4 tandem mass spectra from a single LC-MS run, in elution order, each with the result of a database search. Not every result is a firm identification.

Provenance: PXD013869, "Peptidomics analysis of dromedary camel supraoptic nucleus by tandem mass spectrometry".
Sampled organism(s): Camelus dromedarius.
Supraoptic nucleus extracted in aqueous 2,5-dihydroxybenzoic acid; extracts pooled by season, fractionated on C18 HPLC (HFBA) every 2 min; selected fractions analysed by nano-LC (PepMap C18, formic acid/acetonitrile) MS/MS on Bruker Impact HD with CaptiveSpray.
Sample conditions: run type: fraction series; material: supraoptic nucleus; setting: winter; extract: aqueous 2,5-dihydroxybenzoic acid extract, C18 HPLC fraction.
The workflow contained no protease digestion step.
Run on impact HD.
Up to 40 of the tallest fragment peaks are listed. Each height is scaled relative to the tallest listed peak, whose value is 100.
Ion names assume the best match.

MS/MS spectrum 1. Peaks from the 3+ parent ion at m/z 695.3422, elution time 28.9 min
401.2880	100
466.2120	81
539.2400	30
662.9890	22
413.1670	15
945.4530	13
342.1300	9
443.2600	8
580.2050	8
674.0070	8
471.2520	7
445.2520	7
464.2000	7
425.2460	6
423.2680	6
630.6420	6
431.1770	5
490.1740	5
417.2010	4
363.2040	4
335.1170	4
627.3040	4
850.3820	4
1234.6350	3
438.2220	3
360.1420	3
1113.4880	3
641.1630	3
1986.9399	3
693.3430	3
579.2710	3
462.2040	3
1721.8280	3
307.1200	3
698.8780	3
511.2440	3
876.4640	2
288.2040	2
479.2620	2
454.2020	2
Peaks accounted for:
- 662.9890: y18³⁺
- 945.4530: y17²⁺
- 674.0070: p-CH4SO³⁺
- 630.6420: y17³⁺
- 417.2010: y4
- 363.2040: b4
- 850.3820: b8
- 1234.6350: y11
- 1986.9399: y18
- 693.3430: y6-NH3
- 1721.8280: y15
Call: PPPAPM(ox)QDRSPSPRHPDVS
ID confidence: 90%
Alternatives: nothing close
Calculated monoisotopic mass: 2082.9905 Da
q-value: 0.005
Protein's organism: Camelus dromedarius

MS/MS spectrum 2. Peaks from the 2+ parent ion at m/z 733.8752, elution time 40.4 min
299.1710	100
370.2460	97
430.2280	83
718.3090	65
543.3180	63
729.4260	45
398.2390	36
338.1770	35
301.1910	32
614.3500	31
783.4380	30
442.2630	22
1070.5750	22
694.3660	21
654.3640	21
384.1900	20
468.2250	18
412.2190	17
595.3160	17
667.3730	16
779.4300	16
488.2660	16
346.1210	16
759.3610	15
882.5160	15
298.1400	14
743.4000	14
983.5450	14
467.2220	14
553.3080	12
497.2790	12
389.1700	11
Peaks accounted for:
- 299.1710: b6-NH3²⁺
- 430.2280: b4
- 543.3180: b5
- 338.1770: y3
- 301.1910: b3
- 614.3500: b6
- 412.2190: b4-H2O
- 595.3160: y5
- 743.4000: b7
- 467.2220: y4
Call: TAKELAEEKETAF
ID confidence: 99%
Alternatives: nothing close
Calculated monoisotopic mass: 1465.7300 Da
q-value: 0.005
Protein's organism: Camelus dromedarius

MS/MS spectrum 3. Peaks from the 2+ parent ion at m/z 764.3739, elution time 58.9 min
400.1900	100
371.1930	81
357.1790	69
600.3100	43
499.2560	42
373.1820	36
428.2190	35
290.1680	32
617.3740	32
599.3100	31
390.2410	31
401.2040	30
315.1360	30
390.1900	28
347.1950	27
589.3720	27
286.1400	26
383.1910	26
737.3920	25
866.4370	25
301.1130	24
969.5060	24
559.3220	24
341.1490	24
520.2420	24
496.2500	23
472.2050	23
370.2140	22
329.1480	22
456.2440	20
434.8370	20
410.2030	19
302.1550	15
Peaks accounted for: -
Call: no reliable match

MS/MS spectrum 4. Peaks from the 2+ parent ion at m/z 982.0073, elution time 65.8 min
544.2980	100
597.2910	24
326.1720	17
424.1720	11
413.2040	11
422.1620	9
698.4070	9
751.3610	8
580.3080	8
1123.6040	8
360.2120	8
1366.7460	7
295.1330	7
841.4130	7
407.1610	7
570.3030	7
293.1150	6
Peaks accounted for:
- 544.2980: y5
- 597.2910: b6
- 326.1720: int(PEV)
- 413.2040: int(PSID)
- 751.3610: b8-H2O
- 580.3080: int(PKPDAA)
- 1123.6040: y11
- 360.2120: y3
- 1366.7460: y14
Call: EAAPEVTAAPKPDAAPSIDL
ID confidence: 60%
Alternatives: something unlisted (40%)